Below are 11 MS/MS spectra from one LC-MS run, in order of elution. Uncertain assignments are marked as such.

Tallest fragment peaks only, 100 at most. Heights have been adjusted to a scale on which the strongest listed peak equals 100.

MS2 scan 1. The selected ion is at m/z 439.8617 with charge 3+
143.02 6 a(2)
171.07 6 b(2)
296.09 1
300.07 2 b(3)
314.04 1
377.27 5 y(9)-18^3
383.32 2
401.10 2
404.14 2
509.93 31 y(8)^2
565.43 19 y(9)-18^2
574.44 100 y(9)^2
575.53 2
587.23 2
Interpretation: GLEGC(+57.02)YPHC(+57.02)PK, probable
Calculated mass: 1316.5642 Da; From protein: VWFD domain-containing protein (MUC5ACL, A0A8V0ZTK4); Species: Gallus gallus; Order taken from the database: G1-L2, G4-K11

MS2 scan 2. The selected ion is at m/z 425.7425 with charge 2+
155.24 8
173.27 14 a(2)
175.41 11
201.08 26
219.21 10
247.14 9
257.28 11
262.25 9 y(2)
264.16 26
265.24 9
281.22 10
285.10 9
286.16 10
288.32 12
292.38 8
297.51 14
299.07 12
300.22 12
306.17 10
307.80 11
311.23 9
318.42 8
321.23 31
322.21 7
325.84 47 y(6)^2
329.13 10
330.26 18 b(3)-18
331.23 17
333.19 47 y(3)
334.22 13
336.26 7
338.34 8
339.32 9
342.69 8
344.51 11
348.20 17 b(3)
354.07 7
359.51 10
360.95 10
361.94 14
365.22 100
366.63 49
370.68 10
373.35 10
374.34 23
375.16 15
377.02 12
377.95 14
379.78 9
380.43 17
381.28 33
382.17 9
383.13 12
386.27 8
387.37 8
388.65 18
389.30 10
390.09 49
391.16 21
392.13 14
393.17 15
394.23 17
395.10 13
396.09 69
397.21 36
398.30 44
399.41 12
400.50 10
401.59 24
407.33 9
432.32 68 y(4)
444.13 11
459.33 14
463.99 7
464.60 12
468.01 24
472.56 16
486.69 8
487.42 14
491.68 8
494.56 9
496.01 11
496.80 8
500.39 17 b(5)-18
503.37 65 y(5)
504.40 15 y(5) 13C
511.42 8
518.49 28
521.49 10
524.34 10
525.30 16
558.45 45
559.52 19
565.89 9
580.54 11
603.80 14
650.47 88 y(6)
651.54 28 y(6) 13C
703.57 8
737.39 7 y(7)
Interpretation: LSFAVASR, favoured; or LSFLSQR, outside chance
More than one peptide fits the precursor and some of the fragments.

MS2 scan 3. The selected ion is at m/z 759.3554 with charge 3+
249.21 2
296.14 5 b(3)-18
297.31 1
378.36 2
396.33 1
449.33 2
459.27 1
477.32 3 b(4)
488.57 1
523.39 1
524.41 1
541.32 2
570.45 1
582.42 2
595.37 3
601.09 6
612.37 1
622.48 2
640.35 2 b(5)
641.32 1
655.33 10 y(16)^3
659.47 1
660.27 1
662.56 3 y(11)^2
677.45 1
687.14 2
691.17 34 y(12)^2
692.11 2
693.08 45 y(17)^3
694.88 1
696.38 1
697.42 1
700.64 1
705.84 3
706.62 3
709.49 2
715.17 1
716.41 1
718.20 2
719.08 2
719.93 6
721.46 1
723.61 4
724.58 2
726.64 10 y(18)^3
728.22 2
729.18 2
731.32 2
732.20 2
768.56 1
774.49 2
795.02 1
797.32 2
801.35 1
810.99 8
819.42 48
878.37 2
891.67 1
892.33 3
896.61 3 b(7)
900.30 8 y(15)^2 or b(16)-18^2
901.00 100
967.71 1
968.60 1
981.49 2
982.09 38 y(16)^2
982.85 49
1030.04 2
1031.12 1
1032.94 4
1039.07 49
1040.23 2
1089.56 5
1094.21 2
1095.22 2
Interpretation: VTLYYQQGC(+57.02)TSALNC(+57.02)GRER, secure
Calculated mass: 2275.0474 Da; From protein: HEP21 secreted LY6/PLAUR domain containing, MHCB region (HEP21, E6N1V2); Species: Gallus gallus; Order taken from the database: C9-R19

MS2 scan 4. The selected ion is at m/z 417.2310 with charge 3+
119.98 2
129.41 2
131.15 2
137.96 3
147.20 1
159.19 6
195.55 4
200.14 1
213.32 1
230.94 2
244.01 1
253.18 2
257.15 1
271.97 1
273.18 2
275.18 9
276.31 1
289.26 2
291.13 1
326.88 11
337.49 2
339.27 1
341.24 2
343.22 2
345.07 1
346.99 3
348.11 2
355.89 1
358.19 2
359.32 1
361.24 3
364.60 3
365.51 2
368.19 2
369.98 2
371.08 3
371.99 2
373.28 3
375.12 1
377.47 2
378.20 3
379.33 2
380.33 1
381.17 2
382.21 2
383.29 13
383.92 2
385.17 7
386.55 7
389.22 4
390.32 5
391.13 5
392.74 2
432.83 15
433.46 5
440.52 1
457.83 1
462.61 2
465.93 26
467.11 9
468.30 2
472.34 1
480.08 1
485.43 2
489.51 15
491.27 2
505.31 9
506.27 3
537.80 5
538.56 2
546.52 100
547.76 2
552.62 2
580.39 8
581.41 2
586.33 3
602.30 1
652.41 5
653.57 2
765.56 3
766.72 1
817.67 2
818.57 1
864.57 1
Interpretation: no reliable match

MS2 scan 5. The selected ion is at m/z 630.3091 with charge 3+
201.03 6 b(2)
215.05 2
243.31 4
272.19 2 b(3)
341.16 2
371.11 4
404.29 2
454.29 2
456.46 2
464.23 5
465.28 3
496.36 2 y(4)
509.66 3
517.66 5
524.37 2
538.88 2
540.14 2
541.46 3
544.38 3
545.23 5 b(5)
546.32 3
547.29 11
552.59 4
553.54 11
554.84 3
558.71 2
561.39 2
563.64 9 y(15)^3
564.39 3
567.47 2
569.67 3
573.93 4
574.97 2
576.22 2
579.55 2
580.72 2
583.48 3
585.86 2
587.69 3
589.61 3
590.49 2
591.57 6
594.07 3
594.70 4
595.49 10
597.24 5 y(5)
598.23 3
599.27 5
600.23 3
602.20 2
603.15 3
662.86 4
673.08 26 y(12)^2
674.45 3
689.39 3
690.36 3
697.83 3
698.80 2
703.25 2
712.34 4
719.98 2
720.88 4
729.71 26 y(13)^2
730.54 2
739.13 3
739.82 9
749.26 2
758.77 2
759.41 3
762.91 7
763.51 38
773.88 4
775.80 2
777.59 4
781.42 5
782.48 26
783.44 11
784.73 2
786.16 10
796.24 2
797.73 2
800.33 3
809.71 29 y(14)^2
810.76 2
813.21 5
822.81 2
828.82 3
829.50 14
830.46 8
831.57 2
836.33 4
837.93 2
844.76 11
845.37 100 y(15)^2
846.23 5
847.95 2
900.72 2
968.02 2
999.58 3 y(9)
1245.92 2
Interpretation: AEAC(+57.02)IVVM(+15.99)EDGTTHVLK, secure
Calculated mass: 1887.9070 Da; From protein: Mucin-5AC (A0A8V1A049); Species: Gallus gallus; Order taken from the database: A1-E2, V6-M8, E9-T12, H14-K17

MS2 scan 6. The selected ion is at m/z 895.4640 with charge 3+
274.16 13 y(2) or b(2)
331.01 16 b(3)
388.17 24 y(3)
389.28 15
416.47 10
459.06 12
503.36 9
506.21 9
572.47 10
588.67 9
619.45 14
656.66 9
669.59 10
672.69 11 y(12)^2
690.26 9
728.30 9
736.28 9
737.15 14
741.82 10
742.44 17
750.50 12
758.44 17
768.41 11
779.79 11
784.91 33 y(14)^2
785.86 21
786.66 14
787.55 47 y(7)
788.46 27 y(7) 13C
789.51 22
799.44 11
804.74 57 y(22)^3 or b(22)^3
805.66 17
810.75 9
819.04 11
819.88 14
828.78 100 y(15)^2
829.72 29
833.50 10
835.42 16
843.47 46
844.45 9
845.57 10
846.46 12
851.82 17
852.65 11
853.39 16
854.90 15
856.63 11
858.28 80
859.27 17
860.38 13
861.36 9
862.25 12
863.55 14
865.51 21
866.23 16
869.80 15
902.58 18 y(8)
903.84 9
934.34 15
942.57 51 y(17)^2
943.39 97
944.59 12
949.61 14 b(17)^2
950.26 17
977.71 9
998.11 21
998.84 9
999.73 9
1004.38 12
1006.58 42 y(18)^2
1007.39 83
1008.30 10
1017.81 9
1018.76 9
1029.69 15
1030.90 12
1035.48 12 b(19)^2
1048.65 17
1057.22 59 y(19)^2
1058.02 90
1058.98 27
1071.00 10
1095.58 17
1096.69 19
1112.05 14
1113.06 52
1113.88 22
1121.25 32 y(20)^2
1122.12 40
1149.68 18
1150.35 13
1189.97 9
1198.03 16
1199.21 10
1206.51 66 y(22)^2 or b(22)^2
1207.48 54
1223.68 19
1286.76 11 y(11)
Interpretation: IC(+57.02)GLQTKVESPQGLRDDTALNNVR, secure
Calculated mass: 2683.3712 Da; From protein: Vitelline membrane outer layer protein 1 (VMO1, P41366); Species: Gallus gallus; Order taken from the database: I1-G3, V8-E9, P11-Q12, L14-D16, T18-A19, L20-N21, N22-R24

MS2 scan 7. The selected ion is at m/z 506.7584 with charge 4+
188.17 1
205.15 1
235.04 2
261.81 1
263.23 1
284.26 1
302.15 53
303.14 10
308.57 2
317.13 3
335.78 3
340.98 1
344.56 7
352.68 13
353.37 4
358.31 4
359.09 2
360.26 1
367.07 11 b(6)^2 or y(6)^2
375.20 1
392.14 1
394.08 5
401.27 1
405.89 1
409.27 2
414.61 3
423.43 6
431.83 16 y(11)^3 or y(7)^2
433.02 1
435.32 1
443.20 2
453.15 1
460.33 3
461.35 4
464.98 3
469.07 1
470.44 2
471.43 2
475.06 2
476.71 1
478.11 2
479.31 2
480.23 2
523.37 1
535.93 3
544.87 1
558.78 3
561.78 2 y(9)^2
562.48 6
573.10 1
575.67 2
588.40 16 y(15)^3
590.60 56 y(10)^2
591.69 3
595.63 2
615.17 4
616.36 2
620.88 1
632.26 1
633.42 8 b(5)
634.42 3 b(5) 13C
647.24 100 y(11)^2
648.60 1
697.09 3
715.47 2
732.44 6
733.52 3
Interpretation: DFKNQVLGM(+15.99)LETAEKER, secure
Calculated mass: 2023.0044 Da; From protein: Olfactomedin-like protein 3 (OLFML3, Q25C36); Species: Gallus gallus; Order taken from the database: D1-F2, K3-Q5, M9-R17

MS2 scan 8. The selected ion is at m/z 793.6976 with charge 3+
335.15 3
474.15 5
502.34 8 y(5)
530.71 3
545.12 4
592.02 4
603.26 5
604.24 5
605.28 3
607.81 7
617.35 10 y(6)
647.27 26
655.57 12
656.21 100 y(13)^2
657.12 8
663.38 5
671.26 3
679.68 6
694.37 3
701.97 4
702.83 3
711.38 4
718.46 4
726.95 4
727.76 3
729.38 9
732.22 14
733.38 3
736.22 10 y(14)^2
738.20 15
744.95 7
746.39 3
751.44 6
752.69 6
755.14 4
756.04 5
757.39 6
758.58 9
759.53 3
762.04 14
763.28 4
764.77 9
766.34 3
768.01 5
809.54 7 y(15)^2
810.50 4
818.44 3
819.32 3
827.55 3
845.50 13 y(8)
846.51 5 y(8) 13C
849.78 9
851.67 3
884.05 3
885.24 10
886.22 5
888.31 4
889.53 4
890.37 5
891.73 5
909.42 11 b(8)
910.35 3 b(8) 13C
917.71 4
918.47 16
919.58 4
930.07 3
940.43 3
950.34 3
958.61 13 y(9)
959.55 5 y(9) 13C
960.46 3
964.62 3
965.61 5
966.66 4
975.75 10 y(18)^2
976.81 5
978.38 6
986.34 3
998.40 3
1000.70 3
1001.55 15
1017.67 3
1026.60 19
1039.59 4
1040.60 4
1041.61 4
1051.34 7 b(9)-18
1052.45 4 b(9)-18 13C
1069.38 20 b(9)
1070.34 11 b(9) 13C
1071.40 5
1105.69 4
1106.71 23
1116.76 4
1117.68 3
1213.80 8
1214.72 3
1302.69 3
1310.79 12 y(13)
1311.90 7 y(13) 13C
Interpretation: APC(+57.02)TDGC(+57.02)FC(+57.02)PPGTILDDLGGKK, secure
Calculated mass: 2378.0705 Da; Order taken from the database: A1-T4, D5-C7, P10-T13, L15-D16, L18-K22

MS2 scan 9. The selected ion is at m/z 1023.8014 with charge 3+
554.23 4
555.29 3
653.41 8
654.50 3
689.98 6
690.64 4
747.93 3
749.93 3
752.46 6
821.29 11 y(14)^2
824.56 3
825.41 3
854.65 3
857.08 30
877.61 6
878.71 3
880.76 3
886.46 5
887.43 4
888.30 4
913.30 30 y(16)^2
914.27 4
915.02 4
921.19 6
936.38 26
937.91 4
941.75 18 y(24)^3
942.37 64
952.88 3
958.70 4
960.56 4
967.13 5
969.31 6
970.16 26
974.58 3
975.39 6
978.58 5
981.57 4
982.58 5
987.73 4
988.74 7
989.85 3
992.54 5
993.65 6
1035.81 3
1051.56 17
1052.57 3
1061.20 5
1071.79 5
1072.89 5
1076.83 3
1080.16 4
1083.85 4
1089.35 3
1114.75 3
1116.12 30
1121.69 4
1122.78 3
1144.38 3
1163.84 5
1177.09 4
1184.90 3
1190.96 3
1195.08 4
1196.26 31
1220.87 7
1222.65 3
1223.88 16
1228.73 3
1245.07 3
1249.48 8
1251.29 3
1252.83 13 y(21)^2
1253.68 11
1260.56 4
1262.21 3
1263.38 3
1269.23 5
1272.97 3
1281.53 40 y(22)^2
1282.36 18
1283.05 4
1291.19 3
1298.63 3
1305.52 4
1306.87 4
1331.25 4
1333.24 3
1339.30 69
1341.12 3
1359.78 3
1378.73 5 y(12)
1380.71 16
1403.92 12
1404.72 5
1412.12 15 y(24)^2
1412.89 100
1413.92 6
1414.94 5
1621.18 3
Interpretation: FVFDGNC(+57.02)EYILAM(+15.99)DGC(+57.02)NVNRPLSSFK, probable
Calculated mass: 3068.3830 Da; Order taken from the database: F1-V2, F3-D4, N6-I10, L11-A12, M13-D14, G15-K26

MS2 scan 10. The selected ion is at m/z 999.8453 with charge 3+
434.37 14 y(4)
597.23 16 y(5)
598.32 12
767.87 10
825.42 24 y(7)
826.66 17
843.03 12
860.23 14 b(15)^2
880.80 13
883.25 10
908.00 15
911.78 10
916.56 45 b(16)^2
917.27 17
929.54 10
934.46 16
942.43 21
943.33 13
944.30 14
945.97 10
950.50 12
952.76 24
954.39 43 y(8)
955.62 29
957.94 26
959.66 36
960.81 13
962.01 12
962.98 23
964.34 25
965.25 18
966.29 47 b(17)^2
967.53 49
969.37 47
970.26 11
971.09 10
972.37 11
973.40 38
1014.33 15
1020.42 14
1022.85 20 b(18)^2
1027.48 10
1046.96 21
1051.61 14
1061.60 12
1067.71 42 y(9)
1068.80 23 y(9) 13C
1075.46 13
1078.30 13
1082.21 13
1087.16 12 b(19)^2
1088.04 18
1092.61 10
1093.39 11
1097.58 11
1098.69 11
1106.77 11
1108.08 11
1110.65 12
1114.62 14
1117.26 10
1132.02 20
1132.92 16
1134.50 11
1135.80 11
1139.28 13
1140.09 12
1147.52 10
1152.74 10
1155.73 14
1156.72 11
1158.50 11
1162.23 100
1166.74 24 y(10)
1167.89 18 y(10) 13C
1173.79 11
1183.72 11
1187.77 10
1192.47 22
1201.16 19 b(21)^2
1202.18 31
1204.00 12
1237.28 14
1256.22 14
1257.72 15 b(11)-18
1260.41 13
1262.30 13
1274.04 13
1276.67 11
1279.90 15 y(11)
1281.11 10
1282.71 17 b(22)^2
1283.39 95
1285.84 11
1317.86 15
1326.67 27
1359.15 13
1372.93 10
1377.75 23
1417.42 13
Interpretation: TYQLLLRDQGSEEGQLVLEDIYSTAR, probable
Calculated mass: 2996.5091 Da; From protein: Leucine rich repeat neuronal 4 (LRRN4, A0A8V0Z6Z2); Species: Gallus gallus; Order taken from the database: T1-Q15, D20-I21, S23-R26

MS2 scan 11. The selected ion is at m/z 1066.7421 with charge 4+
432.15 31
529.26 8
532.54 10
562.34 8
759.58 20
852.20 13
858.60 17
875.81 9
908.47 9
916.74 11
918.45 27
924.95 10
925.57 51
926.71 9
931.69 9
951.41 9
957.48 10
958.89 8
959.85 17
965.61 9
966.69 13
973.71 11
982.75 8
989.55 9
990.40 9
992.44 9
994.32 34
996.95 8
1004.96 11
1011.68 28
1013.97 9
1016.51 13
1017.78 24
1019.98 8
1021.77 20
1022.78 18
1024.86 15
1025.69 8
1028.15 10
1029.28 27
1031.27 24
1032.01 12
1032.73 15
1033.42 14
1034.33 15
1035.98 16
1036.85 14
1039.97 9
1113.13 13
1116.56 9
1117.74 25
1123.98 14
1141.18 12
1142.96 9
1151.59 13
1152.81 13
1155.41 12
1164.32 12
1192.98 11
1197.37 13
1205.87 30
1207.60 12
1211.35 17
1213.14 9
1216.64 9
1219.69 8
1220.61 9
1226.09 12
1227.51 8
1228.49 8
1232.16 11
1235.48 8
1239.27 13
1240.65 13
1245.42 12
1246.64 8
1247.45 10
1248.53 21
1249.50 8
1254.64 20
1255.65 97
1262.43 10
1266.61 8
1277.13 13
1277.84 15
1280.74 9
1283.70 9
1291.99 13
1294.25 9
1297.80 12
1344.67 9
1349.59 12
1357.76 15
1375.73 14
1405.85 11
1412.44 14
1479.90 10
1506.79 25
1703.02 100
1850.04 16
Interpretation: no confident match

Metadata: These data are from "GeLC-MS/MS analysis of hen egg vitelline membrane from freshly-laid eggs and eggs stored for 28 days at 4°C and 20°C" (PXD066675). organism=Gallus gallus. Sample conditions: strain: Lohmann Tradition laying hens; material: egg vitelline membrane; time: 0 days (freshly laid); treatment: none (freshly laid). The peptides result from digestion with trypsin. The spectra were recorded on LTQ Orbitrap Velos. Fragment masses are of low resolution, good to about 0.5 m/z.